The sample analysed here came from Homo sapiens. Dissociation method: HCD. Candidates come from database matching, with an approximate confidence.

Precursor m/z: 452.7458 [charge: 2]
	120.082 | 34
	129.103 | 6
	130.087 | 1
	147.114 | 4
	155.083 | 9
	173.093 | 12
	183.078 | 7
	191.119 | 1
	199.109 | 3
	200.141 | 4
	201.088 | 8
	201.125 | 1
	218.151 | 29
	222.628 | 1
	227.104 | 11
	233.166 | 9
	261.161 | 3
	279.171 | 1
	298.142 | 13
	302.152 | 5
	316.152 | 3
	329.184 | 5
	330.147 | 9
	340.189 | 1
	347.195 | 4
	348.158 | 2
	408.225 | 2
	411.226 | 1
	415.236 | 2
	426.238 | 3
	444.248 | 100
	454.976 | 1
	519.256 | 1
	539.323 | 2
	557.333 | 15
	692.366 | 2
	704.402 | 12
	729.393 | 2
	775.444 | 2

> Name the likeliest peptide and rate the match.
EAFLPEAK
Reliability: 0.99

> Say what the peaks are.
y4 = 444.25, Imm-F = 120.08, y2 = 218.15, y5 = 557.33, int(PEA) = 298.14, a2 = 173.09, y6 = 704.40, int(PE) = 227.10, int(FL-CO) = 233.17, b3-H2O = 330.15, b2 = 201.09, b2-H2O = 183.08, y1-H2O = 129.10, y3-H2O = 329.18, y3 = 347.20, y2-H2O = 200.14, y1 = 147.11, y4-H2O = 426.24, int(FL) = 261.16, int(PE-CO) = 199.11, b3 = 348.16, y5-H2O = 539.32, y7 = 775.44, y4++ = 222.63, y1-NH3 = 130.09, int(LPE) = 340.19, int(LPEA) = 411.23, y5++ = 279.17, y2-NH3 = 201.13

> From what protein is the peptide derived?
Sorting nexin-2 (SNX2, O60749), residues 509 to 516 (other genes whose proteins hold it: 1).

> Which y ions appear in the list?
y1, y2, y3, y4, y5, y6 and y7.